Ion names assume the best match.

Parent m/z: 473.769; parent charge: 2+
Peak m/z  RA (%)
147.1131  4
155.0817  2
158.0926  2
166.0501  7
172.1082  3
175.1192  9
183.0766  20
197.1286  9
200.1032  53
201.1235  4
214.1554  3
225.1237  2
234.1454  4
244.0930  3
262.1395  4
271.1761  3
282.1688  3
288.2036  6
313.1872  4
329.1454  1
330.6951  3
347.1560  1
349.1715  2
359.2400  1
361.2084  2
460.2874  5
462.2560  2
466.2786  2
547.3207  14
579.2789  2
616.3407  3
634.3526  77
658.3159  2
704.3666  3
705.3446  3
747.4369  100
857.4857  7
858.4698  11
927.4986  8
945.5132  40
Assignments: y1 at 175.1192; y2 at 288.2036; y3 at 359.2400; y4 at 460.2874; y5 at 547.3207; y6 at 634.3526; y7 at 747.4369; b2 at 200.1032; b3 at 313.1872; y1-NH3 at 158.0926; y2-NH3 at 271.1761; y6-H2O at 616.3407; y8-H2O at 857.4857; y8-NH3 at 858.4698; b2-NH3 at 183.0766; a2 at 172.1082; int(IS) at 201.1235; int(SSTA) at 347.1560
Putative peptide: AQISSTAIR, probability 0.99
Formula: C39H71N13O14 | Explained intensity: 74% | Cleavages seen: 7 of 8 | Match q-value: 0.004

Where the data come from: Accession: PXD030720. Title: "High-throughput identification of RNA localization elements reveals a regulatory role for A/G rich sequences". Origin (species): Mus musculus. Recorded for this sample: material: RNA pull-down eluate from differentiated neuronal cell lysate; extract: desthiobiotinylated RNA affinity purification. The digestion used trypsin. Run on Q Exactive HF. Multiply charged fragments may be listed at their singly charged m/z, since the data were charge-deconvoluted.